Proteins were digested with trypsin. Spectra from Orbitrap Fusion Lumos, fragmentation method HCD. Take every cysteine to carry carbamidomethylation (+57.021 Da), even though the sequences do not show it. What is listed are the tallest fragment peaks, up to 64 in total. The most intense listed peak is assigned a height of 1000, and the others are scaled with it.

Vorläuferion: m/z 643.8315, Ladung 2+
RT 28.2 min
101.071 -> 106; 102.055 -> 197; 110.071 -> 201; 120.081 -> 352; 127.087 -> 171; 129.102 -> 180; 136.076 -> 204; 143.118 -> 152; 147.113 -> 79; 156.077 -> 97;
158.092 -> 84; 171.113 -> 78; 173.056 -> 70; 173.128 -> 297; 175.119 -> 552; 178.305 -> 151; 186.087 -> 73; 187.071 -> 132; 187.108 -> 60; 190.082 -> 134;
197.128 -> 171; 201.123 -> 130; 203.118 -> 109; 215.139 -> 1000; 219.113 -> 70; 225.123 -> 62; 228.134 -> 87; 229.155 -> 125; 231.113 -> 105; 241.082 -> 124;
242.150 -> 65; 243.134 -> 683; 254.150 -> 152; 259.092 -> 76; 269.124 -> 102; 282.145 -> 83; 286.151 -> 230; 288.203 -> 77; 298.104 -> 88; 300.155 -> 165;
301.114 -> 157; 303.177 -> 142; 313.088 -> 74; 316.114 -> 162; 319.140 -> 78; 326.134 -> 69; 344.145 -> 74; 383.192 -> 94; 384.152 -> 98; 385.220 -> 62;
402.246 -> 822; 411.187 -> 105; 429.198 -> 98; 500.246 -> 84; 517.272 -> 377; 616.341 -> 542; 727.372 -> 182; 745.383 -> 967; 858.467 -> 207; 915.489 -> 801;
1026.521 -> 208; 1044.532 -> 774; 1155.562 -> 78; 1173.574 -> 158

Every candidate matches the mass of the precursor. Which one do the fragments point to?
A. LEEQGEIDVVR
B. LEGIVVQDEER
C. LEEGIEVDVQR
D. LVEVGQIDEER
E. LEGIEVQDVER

The answer is LEEGIEVDVQR, option C.

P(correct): 0.99
Peak identities: immonium Q (101.071), immonium E (102.055), internal GI-CO (143.118), y1-NH3 (158.092), internal GI (171.113), y1 (175.119), internal EG (187.071), a2 (215.139), b2-H2O (225.123), internal VQ (228.134), internal EE-H2O (241.082), b2 (243.134), internal EE (259.092), internal EGI-H2O (282.145), y2-NH3 (286.151), internal EEG-H2O (298.104), internal EGI (300.155), y2 (303.177), internal EEG (316.114), internal EVD-H2O (326.134), internal EVD (344.145), y3-NH3 (385.220), y3 (402.246), b4-H2O (411.187), b4 (429.198), y4-NH3 (500.246), y4 (517.272), y5 (616.341), y6-H2O (727.372), y6 (745.383), y7 (858.467), y8 (915.489), y9-H2O (1026.521), y9 (1044.532), y10-H2O (1155.562), y10 (1173.574)